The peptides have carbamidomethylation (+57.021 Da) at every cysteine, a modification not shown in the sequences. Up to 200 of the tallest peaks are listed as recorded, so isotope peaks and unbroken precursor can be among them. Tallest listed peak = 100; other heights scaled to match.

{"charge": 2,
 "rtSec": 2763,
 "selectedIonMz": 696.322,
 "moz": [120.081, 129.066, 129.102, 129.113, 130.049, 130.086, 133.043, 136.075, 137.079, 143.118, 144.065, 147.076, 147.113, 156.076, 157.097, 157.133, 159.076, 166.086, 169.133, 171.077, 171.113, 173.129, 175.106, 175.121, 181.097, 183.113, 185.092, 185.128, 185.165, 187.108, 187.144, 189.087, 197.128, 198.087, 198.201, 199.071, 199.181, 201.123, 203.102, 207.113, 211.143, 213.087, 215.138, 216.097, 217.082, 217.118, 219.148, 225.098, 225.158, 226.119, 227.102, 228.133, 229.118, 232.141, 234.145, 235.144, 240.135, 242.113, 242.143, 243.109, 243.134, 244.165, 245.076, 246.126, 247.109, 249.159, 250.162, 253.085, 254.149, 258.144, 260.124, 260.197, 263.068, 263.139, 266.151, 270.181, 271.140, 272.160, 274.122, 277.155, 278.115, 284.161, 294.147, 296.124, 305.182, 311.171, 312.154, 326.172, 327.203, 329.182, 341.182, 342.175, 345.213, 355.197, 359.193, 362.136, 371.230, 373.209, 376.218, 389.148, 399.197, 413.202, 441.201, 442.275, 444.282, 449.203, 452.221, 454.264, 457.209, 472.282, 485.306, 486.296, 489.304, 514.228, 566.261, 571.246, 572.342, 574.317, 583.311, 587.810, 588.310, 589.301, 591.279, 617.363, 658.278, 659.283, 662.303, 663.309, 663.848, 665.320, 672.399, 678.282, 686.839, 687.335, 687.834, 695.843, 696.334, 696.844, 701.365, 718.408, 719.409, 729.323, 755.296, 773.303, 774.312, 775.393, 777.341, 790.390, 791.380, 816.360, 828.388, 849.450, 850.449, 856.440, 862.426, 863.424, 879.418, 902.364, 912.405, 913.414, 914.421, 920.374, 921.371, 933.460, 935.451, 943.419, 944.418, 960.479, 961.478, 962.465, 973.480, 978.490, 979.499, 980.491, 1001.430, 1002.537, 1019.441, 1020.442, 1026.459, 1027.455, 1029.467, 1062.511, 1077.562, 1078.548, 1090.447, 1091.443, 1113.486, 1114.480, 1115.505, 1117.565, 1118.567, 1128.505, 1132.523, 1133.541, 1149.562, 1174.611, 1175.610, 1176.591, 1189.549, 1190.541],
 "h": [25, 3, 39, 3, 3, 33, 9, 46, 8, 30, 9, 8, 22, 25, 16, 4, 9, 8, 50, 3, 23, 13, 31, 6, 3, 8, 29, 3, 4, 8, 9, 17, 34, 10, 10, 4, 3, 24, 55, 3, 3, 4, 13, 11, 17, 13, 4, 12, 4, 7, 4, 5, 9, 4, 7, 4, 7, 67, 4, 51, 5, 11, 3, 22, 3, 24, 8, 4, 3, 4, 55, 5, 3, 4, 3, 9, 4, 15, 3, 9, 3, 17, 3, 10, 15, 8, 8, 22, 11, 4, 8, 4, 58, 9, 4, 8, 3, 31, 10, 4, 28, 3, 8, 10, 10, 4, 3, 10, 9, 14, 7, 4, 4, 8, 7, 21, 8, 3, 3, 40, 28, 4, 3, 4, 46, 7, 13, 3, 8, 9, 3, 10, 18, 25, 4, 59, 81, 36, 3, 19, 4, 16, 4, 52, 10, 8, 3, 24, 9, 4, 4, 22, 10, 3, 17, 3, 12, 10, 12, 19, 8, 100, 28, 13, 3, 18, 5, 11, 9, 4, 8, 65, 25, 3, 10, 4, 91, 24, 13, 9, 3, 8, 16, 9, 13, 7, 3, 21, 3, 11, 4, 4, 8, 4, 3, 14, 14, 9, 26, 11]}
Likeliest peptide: TTGIVFDSGDGVSH, 99%
PTMs: none; Neutral mass: 1390.629 Da; Peptide ends: one end was not made by the enzyme; Residues whose order the peaks leave open: none
Fragment annotation: 920.374 [y9], 1019.441 [y10], 242.113 [b3-H2O], 345.213 [a4], 203.102 [b2], 260.124 [b3], 773.303 [y8], 243.109 [y2], 658.278 [y7], 373.209 [b4], 175.106 [a2], 185.092 [b2-H2O], 399.197 [y4], 921.371 [y9 isotope], 1189.549 [y12], 156.076 [y1], 120.081 [immonium F], 1020.442 [y10 isotope], 571.246 [y6], 272.160 [internal TGI], 225.098 [y2-H2O], 902.364 [y9-H2O], 454.264 [b5-H2O], 1001.430 [y10-H2O], 774.312 [y8 isotope], 270.181 [internal GIV], 355.197 [b4-H2O], 514.228 [y5], 1132.523 [y11], 659.283 [y7 isotope], 755.296 [y8-H2O], 342.175 [y3], 449.203 [internal VFDS], 254.149 [internal TGI-H2O], 371.230 [internal TGIV]

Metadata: Proteins were proteolysed with trypsin. MS2 fragmentation method: HCD.